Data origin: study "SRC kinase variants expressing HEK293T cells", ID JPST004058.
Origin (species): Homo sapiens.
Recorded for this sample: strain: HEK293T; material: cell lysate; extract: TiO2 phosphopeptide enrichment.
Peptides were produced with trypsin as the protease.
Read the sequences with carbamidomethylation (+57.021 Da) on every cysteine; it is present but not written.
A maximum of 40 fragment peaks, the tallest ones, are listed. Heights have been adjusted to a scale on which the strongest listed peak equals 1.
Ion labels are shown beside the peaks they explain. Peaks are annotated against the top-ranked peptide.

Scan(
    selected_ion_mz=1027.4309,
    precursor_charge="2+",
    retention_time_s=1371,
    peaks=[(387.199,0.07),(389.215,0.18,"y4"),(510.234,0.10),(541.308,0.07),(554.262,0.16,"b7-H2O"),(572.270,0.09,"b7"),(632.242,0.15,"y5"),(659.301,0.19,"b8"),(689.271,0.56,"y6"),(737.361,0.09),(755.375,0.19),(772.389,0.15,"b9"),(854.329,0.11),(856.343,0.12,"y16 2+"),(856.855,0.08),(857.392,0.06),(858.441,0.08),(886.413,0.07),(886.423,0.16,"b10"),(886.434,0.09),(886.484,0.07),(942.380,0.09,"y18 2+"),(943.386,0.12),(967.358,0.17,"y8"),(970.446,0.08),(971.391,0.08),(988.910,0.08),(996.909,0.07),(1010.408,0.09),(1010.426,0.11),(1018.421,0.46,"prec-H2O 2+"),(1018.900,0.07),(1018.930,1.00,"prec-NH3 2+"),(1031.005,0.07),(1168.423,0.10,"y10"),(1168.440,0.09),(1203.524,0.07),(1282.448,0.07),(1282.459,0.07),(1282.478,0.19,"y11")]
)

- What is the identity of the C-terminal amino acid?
  Lysine (K)

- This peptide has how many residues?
  Residues: 20.

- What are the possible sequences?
  IGGDAGTSLNSNDYGY[+79.9663]GGQK - 98%

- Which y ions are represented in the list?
  y4, y5, y6, y8, y10, y11, y16 and y18.

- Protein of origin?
  Far upstream element-binding protein 1 (FUBP1, Q96AE4), residues 45 to 64.

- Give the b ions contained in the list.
  b7, b8, b9 and b10.

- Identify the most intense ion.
  m/z 1018.930 is prec-NH3 2+: the whole peptide after loss of ammonia.